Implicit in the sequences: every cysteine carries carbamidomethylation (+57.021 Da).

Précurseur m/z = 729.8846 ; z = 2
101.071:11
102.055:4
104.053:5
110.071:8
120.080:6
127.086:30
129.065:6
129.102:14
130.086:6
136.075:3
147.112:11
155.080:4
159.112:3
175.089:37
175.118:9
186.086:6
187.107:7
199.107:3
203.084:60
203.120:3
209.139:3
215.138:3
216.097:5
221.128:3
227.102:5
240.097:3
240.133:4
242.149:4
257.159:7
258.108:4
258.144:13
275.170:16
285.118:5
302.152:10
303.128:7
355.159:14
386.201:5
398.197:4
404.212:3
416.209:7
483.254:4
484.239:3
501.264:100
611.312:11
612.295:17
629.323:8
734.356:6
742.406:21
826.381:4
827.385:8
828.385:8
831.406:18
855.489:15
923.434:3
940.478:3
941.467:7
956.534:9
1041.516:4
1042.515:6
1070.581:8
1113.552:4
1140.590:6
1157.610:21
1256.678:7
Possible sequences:
1. AMVSNTLLQPEQK (0.50)
2. AMVSNTLIQPEQK (0.50)
The I/L forms fit the peaks equally well.
Measured neutral mass: 1457.755 Da
Peak identities, assuming the first: 101.071: Imm-Q | 102.055: Imm-E | 104.053: Imm-M | 129.102: y1-H2O | 130.086: y1-NH3 | 147.112: y1 | 159.112: VS-CO internal | 175.089: a2 | 187.107: VS internal | 199.107: PE-CO internal | 203.084: b2 | 215.138: TL internal | 216.097: NT internal | 227.102: PE internal | 240.097: EQ-H2O internal | 242.149: LQ internal | 257.159: y2-H2O | 258.108: EQ internal | 258.144: y2-NH3 | 275.170: y2 | 285.118: SNT-H2O internal | 302.152: b3 | 303.128: SNT internal | 355.159: QPE internal | 386.201: y3-H2O | 404.212: y3 | 416.209: SNTL internal | 483.254: y4-H2O | 484.239: y4-NH3 | 501.264: y4 | 611.312: y5-H2O | 612.295: y5-NH3 | 629.323: y5 | 742.406: y6 | 855.489: y7 | 940.478: b9-H2O | 941.467: b9-NH3 | 956.534: y8 | 1070.581: y9 | 1140.590: y10-NH3 | 1157.610: y10 | 1256.678: y11

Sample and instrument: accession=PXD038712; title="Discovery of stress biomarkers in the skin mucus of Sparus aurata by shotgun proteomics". In terms of species, the sample is from Sparus aurata. Experimental condition: material: skin mucus; treatment: hypoxia. Protease for the digest: trypsin. The spectra were recorded on Q Exactive.